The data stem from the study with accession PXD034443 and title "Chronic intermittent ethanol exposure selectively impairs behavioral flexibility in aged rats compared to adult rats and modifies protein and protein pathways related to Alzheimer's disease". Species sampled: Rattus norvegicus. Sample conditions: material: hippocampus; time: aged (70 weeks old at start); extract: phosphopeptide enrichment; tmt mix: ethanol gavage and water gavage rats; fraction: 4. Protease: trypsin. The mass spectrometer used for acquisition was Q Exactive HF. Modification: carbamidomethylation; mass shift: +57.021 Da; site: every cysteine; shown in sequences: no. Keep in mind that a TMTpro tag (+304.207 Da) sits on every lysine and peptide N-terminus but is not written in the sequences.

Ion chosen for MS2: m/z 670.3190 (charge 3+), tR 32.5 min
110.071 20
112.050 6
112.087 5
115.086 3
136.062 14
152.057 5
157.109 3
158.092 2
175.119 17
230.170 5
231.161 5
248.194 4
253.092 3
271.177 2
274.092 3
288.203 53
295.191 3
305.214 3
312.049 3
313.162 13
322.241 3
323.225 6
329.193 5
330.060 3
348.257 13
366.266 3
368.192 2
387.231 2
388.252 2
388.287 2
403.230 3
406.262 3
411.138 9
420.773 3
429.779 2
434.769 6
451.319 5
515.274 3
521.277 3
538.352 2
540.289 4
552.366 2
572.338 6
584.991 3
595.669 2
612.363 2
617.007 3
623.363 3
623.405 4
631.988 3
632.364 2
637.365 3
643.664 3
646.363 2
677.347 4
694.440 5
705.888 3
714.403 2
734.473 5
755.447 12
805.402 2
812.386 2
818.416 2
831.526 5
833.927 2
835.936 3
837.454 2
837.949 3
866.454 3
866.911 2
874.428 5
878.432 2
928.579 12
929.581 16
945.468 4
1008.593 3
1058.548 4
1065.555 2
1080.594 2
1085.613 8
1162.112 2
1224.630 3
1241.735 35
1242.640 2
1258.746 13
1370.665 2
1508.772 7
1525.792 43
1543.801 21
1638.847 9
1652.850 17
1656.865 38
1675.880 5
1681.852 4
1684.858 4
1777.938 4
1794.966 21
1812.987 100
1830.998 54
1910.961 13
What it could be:
1) RQPS(ph)IAS(ph)QHHDIR (99%)
Mods: phosphorylation on S4 and phosphorylation on S7 | Molecular formula: C72[13C]7H132N26[15N]2O29P2 | Matched intensity: 19% | Backbone bonds with an ion: 8 of 12 | Measured neutral mass: 2007.935 Da | Residues the ladder does not order: P3-S7
What each peak is:
- 175.119: y1
- 288.203: y2
- 403.230: y3
- 540.289: y4
- 677.347: y5
- 805.402: y6
- 231.161: b1++
- 295.191: b2++
- 157.109: y1-H2O
- 158.092: y1-NH3
- 271.177: y2-NH3
- 874.428: y7-H3PO4
- 945.468: y8-H3PO4
- 1058.548: y9-H3PO4
- 755.447: b4-H3PO4
- 434.769: b5-H3PO4++
- 812.386: b11-H3PO4++
- 110.071: immonium H
- 112.087: immonium R-NH3
- 305.214: whole tag